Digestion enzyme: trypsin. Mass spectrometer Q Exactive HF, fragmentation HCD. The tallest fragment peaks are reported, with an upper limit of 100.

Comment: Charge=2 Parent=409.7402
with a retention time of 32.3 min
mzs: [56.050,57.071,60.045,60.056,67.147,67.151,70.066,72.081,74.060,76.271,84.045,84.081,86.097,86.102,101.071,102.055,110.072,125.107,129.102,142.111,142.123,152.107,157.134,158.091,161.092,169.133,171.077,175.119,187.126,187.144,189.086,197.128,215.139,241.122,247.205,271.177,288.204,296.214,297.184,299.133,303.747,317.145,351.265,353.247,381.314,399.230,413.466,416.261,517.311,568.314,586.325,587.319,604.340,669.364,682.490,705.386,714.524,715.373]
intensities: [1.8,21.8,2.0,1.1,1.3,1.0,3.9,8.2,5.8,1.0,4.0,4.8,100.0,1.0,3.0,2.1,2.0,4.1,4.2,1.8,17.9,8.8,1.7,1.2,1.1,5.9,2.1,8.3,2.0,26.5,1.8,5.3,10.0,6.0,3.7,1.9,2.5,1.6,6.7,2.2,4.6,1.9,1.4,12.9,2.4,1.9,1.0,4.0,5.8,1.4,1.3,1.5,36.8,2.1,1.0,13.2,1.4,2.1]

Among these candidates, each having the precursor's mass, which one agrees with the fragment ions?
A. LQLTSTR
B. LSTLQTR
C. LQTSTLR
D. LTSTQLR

The answer is D. Number of matched b and y ions: 2 for A, 3 for B, 3 for C and 7 for D.

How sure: 99%
Matched peaks: 175.119 = y1 +R, 288.204 = y2 +L, 416.261 = y3 +Q, 517.311 = y4 +T, 604.340 = y5 +S, 705.386 = y6 +T, 215.139 = b2 +LT, 158.091 = y1-NH3, 271.177 = y2-NH3, 399.230 = y3-NH3, 586.325 = y5-H2O, 587.319 = y5-NH3, 197.128 = b2-H2O, 187.144 = a2, 161.092 = internal-TS-CO, 171.077 = internal-TS-H2O, 189.086 = internal-TS, 299.133 = internal-STQ-H2O, 317.145 = internal-STQ, 60.045 = immonium S, 74.060 = immonium T, 84.045 = immonium Q-NH3, 86.097 = immonium L/I, 101.071 = immonium Q